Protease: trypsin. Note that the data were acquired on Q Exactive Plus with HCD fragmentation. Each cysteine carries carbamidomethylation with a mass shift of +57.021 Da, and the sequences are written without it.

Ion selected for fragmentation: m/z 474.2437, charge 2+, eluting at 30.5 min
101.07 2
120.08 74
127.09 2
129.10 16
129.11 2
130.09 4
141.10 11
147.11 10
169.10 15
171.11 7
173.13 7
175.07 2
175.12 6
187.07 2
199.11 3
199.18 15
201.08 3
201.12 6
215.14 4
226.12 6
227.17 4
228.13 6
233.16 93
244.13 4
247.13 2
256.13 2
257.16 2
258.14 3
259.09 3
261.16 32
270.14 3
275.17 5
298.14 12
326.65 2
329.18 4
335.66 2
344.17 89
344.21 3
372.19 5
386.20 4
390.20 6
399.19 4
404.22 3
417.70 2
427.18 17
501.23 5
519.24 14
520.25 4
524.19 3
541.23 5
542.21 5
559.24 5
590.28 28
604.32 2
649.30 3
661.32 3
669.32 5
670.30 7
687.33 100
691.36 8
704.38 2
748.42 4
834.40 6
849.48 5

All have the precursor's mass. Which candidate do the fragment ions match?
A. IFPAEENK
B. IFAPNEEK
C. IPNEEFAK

Answer: A

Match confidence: 99%
Ions assigned:
- imm. F, 120.08
- y1-18, 129.10
- y1-17, 130.09
- internal PA-28, 141.10
- y1, 147.11
- internal PA, 169.10
- internal AE, 201.08
- a2, 233.16
- y2-17, 244.13
- internal EE, 259.09
- b2, 261.16
- internal PAE, 298.14
- y6-17(2+), 335.66
- y6(2+), 344.17
- y3-18, 372.19
- y3, 390.20
- y7(2+), 417.70
- internal PAEE, 427.18
- y4-18, 501.23
- y4, 519.24
- internal PAEEN, 541.23
- y5, 590.28
- b6-18, 669.32
- y6-17, 670.30
- b6, 687.33
- y7, 834.40